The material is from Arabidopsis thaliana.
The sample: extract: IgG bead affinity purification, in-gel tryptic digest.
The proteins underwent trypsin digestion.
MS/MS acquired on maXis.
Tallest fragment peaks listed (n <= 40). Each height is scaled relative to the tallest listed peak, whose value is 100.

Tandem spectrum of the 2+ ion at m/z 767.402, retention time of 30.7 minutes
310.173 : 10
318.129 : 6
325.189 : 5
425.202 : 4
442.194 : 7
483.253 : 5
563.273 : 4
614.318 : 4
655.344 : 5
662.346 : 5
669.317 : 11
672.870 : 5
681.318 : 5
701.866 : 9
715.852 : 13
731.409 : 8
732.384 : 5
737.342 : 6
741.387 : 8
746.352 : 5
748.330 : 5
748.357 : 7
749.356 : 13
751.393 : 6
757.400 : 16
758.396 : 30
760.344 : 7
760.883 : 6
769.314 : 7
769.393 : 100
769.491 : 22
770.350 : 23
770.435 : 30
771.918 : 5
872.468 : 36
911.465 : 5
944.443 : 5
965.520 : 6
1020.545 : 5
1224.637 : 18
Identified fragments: 310.17 y(2) | 425.20 y(3) | 442.19 b(5) | 758.40 p-H2O^2 | 911.47 b(9) | 1224.64 b(12)
Top candidate: SGPAEKPMIVVN[Deamidated]YK
Estimated confidence: 55%
Next best: -